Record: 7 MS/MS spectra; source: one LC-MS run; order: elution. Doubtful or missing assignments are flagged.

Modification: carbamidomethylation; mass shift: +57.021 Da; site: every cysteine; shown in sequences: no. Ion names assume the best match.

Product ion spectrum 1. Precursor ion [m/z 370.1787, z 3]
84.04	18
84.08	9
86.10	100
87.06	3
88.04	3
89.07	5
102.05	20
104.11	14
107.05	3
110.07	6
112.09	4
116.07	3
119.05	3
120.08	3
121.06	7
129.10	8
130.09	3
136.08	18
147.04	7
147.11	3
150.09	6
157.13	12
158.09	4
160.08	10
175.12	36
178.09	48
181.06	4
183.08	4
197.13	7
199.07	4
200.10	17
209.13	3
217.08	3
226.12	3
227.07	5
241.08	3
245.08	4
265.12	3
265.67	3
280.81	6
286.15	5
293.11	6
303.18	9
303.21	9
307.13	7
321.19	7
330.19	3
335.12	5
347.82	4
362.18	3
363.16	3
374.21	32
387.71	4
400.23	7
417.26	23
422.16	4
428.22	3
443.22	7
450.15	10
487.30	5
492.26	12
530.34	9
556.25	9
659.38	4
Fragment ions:
84.04 E-H2O immonium
84.08 K-NH3 immonium
86.10 L/I immonium
87.06 N immonium
88.04 D immonium
102.05 E immonium
112.09 R-NH3 immonium
136.08 Y immonium
158.09 y1-NH3
175.12 y1
178.09 a1
209.13 y3++
217.08 internal ED-CO
227.07 internal ED-H2O
245.08 internal ED
265.67 y4++
303.21 y2
307.13 a2
321.19 y5-H2O++
330.19 y5++
335.12 b2
387.71 y6++
400.23 y3-NH3
417.26 y3
422.16 a3
443.22 y7-H2O++
450.15 b3
530.34 y4
659.38 y5
Ranked matches:
1. (ac)-YEDEINKR	0.85
Modified residues: acetylation on the N-terminus
Monoisotopic mass: 1107.5197 Da
Explained intensity: 62%
Backbone bonds with an ion: 6 of 7

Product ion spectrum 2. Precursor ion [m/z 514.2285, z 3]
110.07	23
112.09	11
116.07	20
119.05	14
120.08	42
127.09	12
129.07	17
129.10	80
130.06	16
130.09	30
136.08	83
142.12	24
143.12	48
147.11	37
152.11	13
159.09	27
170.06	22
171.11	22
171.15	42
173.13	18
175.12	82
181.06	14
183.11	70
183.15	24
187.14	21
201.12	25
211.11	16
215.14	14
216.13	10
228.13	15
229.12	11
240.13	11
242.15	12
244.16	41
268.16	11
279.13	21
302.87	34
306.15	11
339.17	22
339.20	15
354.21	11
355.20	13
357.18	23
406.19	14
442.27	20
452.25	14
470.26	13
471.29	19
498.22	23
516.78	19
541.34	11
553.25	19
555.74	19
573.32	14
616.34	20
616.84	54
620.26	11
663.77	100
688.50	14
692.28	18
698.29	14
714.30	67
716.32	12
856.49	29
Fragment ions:
112.09 R-NH3 immonium
120.08 F immonium
136.08 Y immonium
175.12 y1
187.14 a2
215.14 b2
406.19 y3
553.25 y4
555.74 y9++
620.26 y10++
663.77 y11++
714.30 y12++
716.32 y5
Ranked matches:
1. LTSEDSAVYFCAR with a sodium ion in place of a proton (+21.982 Da) (unlocalised)	0.90

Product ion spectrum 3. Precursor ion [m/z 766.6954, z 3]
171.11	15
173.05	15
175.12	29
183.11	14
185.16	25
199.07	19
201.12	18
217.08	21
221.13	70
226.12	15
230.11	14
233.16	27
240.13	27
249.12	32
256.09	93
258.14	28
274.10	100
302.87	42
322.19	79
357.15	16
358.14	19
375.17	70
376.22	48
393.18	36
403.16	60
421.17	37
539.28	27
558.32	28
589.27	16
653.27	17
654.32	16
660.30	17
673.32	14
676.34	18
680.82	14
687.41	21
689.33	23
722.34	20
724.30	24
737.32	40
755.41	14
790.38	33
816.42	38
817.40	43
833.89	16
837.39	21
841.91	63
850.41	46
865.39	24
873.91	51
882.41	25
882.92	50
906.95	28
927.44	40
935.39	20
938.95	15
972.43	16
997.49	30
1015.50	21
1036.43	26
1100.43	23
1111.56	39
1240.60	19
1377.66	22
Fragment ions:
175.12 y1
816.42 b8
997.49 b10-NH3
1100.43 y9
Ranked matches:
1. IPSAVGYQPTLATDM(diox)GTMQER	0.25
2. IPSAVGYQPTLATDMGTM(diox)QER	0.10
Positional isomers that this scan does not fully resolve.

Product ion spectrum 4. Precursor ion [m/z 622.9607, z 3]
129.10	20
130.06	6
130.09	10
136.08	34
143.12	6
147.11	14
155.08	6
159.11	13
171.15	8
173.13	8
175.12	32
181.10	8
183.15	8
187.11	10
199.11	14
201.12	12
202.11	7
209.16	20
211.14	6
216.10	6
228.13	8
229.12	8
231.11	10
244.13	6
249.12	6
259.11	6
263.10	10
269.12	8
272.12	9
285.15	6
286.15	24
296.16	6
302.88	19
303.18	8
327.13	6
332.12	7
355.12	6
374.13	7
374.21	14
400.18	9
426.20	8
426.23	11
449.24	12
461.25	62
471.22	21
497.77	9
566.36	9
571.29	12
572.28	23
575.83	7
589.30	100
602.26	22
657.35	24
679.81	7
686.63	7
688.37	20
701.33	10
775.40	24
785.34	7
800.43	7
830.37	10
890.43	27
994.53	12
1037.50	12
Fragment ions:
159.11 internal SV-CO
175.12 y1
187.11 internal SV
201.12 internal VE-CO
216.10 internal QS
228.13 internal VQ
229.12 internal VE
244.13 a3
263.10 internal FD
272.12 b3
285.15 internal GVQ
286.15 y2-NH3
303.18 y2
374.21 y3
400.18 b4
461.25 y4
471.22 b5
571.29 y5-H2O
572.28 y5-NH3
589.30 y5
602.26 b6
688.37 y6
701.33 b7
775.40 y7
830.37 b8
890.43 y8
1037.50 y9
Ranked matches:
1. N(deam)GVQAMVEFDSVQSAQR	0.99
Modified residues: deamidation on N1
Monoisotopic mass: 1865.8578 Da
Explained intensity: 58%
Backbone bonds with an ion: 14 of 16
Source protein: Heterogeneous nuclear ribonucleoprotein L (Hnrnpl, Q8R081)

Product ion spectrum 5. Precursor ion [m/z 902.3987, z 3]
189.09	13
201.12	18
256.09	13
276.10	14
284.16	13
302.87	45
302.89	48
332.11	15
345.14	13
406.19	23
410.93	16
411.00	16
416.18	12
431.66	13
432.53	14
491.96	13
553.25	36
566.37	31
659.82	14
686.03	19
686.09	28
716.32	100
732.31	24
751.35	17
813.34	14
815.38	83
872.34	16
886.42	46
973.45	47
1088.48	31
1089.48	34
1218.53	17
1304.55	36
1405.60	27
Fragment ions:
189.09 internal ST
201.12 internal SL
276.10 internal M(ox)Q
332.11 internal SED
345.14 b4-H2O
406.19 y3
416.18 b5-H2O
553.25 y4
716.32 y5
815.38 y6
872.34 b8
886.42 y7
973.45 y8
1088.48 y9
1089.48 y9 M+1
1304.55 y11
1405.60 y12
Ranked matches:
1. SSSTAYM(ox)QLNSLTSEDSAVYFCAR isolated at M+1	0.65
2. SSSTAYM(ox)QLSNLTSEDSAVYFCAR isolated at M+1	0.20
The evidence is split between these peptides.

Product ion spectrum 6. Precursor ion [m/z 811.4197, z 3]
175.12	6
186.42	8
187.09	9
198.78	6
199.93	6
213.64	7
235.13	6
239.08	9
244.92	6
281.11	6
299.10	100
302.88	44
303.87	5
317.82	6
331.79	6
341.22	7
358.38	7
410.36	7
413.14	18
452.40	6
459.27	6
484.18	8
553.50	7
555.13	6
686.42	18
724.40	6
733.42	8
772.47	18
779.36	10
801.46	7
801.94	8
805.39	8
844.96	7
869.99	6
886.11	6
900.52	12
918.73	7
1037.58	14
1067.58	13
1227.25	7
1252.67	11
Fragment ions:
175.12 y1
299.10 b2
413.14 b3
459.27 y4
484.18 b4
724.40 y13-NH3++
772.47 y7
801.46 y14++
844.96 y15++
900.52 y8
1037.58 y9
1067.58 y19++
1252.67 y11
Ranked matches:
1. FENAFLSHVISQHQSLLGNIR + a sodium ion in place of a proton (+21.982 Da) (site open)	0.90
Source protein: ATP synthase F(1) complex subunit alpha, mitochondrial (Atp5f1a, Q03265)

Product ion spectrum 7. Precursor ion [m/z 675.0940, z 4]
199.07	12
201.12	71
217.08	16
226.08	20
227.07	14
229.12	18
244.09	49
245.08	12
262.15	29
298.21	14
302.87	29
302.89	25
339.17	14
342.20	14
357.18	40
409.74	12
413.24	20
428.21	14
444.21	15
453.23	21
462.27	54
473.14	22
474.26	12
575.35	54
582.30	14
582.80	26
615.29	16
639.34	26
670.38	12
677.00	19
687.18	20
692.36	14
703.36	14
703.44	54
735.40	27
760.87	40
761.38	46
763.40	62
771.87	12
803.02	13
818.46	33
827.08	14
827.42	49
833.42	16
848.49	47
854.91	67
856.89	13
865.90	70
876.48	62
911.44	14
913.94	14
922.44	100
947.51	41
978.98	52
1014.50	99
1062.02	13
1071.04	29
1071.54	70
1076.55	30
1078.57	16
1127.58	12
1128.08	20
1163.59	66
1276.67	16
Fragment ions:
199.07 internal SE-H2O
201.12 b2
217.08 internal SE
227.07 internal ED-H2O
229.12 internal DI
244.09 internal QD
245.08 internal ED
262.15 y2
298.21 internal IIA
342.20 internal DII
357.18 internal LQD
409.74 y7++
413.24 internal DIIA
444.21 b4
462.27 y4
474.26 y8++
575.35 y5
582.30 y10++
615.29 y16+++
670.38 b6
703.36 y12++
703.44 y6
771.87 y13++
818.46 y7
856.89 y15-H2O++
865.90 y15++
922.44 y16++
947.51 y8
978.98 y17++
1014.50 y18++
1062.02 b19++
1071.04 y19++
1071.54 y19++ M+1
1076.55 y9
1127.58 y20++
1128.08 y20++ M+1
1163.59 y10
1276.67 y11
Ranked matches:
1. SLQDIIAILGMDELSEEDKLTVSR, carrying a sodium ion in place of a proton (+21.982 Da) at an undetermined site	0.90
Source protein: ATP synthase F(1) complex catalytic subunit beta, mitochondrial (Atp5f1b, P56480)

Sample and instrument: Sample origin: Mus musculus. Recorded for this sample: genotype: wild type; treatment: IgG control pull-down. Proteolysis: trypsin. MS instrument: Q Exactive | fragmentation: HCD.